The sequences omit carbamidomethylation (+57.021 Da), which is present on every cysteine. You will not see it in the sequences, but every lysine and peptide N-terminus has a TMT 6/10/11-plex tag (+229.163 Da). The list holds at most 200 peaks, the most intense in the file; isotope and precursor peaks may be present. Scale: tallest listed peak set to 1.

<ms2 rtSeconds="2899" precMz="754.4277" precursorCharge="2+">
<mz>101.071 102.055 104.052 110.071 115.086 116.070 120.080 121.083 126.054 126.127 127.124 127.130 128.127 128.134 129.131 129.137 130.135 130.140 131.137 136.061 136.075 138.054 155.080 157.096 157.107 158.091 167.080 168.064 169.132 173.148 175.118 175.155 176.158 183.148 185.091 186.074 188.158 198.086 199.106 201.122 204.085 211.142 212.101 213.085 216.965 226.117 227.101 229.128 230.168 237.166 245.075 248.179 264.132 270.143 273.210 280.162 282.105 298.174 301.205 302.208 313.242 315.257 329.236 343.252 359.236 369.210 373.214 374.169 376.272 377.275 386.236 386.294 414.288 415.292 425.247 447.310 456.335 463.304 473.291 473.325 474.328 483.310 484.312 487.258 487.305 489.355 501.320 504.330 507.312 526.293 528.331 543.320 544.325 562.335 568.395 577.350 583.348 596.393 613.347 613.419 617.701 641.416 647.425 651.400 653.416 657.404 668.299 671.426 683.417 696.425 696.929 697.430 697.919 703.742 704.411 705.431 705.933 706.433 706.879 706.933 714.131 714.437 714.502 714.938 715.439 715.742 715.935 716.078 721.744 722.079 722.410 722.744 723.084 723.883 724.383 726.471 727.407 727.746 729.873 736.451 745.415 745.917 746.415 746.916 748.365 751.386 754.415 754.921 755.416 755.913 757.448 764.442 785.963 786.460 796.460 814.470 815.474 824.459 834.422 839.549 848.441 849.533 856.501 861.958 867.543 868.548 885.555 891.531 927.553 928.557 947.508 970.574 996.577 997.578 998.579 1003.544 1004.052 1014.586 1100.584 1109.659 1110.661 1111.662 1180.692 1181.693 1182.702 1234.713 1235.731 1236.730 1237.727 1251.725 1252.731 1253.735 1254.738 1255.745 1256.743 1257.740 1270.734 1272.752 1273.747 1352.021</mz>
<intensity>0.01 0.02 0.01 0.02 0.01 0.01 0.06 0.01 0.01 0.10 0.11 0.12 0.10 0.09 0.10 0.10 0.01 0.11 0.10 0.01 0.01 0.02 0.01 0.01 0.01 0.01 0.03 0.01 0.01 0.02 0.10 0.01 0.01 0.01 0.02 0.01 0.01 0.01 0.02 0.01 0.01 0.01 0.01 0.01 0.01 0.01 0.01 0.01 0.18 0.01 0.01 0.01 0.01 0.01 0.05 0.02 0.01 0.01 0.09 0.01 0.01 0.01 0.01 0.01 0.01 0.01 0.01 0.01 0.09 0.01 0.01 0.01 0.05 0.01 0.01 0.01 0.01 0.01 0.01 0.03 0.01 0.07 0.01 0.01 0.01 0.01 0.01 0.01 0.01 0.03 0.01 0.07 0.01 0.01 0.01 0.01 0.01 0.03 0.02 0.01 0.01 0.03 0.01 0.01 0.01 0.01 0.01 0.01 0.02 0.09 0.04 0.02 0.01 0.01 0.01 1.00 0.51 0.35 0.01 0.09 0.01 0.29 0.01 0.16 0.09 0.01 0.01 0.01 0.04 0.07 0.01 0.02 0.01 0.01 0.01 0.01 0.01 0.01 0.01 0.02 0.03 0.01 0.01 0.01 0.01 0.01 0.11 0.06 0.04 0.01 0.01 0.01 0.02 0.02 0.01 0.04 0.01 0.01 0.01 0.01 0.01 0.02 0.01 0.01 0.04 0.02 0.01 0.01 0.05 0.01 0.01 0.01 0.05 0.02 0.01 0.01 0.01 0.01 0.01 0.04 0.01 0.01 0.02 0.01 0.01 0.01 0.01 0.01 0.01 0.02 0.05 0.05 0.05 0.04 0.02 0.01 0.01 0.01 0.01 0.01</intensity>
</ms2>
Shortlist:
#1 ALS(ph)LGTIPSLAR (confidence 99%)
Molecular formula: C61[13C]4H116N16[15N]O21P; Monoisotopic mass: 1506.8374 Da; Bonds covered: 8 of 11; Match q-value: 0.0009; Source protein: Transmembrane protein 201 (tmem201, A4IG66); Organism: Danio rerio; Measured neutral mass: 1506.841 Da
What each peak is: 126.127 = tag reporter; 127.124 = tag reporter; 127.130 = tag reporter; 128.127 = tag reporter; 128.134 = tag reporter; 129.131 = tag reporter; 129.137 = tag reporter; 130.135 = tag reporter; 130.140 = tag reporter; 131.137 = tag reporter; 157.096 = int. PS-CO; 157.107 = y1-H2O; 158.091 = y1-NH3; 167.080 = int. PS-H2O; 175.118 = y1; 183.148 = int. IP-CO; 185.091 = int. PS; 201.122 = int. SL; 211.142 = int. IP; 229.128 = y2-NH3; 230.168 = whole tag; 273.210 = a1; 280.162 = int. IPS-H2O; 298.174 = int. IPS; 301.205 = b1; 302.208 = b1 isotope; 359.236 = y3; 369.210 = int. GTIP; 386.294 = a2; 414.288 = b2; 415.292 = b2 isotope; 483.310 = b3-H3PO4; 484.312 = b3-H3PO4 isotope; 526.293 = y5-NH3; 543.320 = y5; 544.325 = y5 isotope; 596.393 = b4-H3PO4; 653.416 = b5-H3PO4; 705.431 = precursor-H3PO4++; 705.933 = precursor-H3PO4++ isotope; 706.433 = precursor-H3PO4++ 2nd isotope; 706.933 = precursor-H3PO4++ 3rd isotope; 745.415 = precursor-H2O++; 745.917 = precursor-H2O++ isotope; 746.415 = precursor-H2O++ 2nd isotope; 746.916 = precursor-H2O++ 3rd isotope; 751.386 = b5; 754.415 = precursor++; 754.921 = precursor++ isotope; 755.416 = precursor++ 2nd isotope; 755.913 = precursor++ 3rd isotope; 757.448 = y7; 796.460 = y8-H2O; 814.470 = y8; 815.474 = y8 isotope; 834.422 = b6-H2O; 867.543 = b7-H3PO4; 868.548 = b7-H3PO4 isotope; 927.553 = y9; 928.557 = y9 isotope; 947.508 = b7-H2O; 996.577 = y10-H3PO4; 997.578 = y10-H3PO4 isotope; 998.579 = y10-H3PO4 2nd isotope; 1109.659 = y11-H3PO4; 1110.661 = y11-H3PO4 isotope; 1111.662 = y11-H3PO4 2nd isotope

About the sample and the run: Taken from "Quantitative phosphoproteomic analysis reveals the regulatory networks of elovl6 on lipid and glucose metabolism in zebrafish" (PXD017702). Origin (species): Danio rerio. Peptides were generated by digestion with trypsin. MS/MS on Q Exactive Plus, fragmentation by HCD.